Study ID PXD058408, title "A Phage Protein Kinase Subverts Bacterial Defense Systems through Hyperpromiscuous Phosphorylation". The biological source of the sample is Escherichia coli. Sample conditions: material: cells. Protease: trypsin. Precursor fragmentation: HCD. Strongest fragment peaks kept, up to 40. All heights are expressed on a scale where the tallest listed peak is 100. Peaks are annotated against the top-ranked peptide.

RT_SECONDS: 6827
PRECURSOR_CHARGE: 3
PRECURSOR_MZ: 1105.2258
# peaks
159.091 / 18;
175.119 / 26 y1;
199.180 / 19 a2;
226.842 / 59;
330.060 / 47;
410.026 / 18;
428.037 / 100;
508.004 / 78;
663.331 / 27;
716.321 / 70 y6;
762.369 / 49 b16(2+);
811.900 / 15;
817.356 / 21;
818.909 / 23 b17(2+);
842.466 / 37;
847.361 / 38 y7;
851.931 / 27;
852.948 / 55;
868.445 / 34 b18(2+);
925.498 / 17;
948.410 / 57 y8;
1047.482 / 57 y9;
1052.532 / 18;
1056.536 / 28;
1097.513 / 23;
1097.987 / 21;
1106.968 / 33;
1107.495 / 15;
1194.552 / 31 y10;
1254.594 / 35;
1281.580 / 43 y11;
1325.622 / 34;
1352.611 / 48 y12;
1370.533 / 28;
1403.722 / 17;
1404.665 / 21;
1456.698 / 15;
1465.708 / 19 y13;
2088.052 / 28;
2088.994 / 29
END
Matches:
1. IISVNGAAAHC(cam)ASVGDIVIIASFVTMPDEEAR - fairly confident, 90%
Modifications: carbamidomethylation on C11; Monoisotopic mass: 3312.6482 Da; Precursor mass error: +2.2 ppm; Share of listed intensity explained: 37%; Bond coverage: 12 of 31; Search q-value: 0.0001; Order not fixed by the main ion series: I1-D16, P27-A31